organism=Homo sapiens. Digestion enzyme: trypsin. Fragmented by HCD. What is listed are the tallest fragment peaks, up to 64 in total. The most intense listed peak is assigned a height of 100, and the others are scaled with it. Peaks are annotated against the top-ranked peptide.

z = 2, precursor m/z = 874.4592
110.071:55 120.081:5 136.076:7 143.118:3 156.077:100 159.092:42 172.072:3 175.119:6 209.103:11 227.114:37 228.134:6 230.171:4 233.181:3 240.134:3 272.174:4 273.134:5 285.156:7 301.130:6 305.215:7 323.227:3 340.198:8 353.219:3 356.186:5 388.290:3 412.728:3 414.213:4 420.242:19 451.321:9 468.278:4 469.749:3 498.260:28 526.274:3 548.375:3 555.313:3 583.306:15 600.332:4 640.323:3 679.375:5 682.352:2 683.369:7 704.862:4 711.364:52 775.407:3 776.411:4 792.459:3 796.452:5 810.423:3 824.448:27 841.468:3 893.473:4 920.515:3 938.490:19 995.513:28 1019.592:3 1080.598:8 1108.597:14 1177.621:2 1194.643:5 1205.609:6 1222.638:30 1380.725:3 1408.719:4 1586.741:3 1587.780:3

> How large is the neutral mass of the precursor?
1746.904 Da, where the mass equals 2 times (m/z − 1.00728).

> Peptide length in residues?
12 residues.

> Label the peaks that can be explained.
y1: 156.077
y2: 227.114
y3: 340.198
y4: 526.274
y5: 640.323
y7: 810.423
b1: 420.242
b2: 583.306
b3: 711.364
b4: 824.448
b5: 938.490
b6: 995.513
b7: 1108.597
b8: 1222.638
b9: 1408.719
y2-H2O: 209.103
b8-NH3: 1205.609
a2: 555.313
a3: 683.369
a4: 796.452
a7: 1080.598
a8: 1194.643
a9: 1380.725
internal NG: 172.072
internal LN: 228.134
internal NW-CO: 273.134
internal LNG: 285.156
internal NW: 301.130
internal LNW: 414.213
Imm-H: 110.071
Imm-Y: 136.076
Imm-W: 159.092
tag ion: 305.215

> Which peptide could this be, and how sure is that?
1. [TMTpro]-DYQLNGLNWLAH - confident, 99%

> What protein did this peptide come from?
Chromodomain-helicase-DNA-binding protein 1 (CHD1, O14646), residues 483 to 494.

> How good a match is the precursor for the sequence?
Compared with the calculated m/z (874.4580), the error amounts to +1.4 ppm.

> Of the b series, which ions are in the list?
b1, b2, b3, b4, b5, b6, b7, b8 and b9.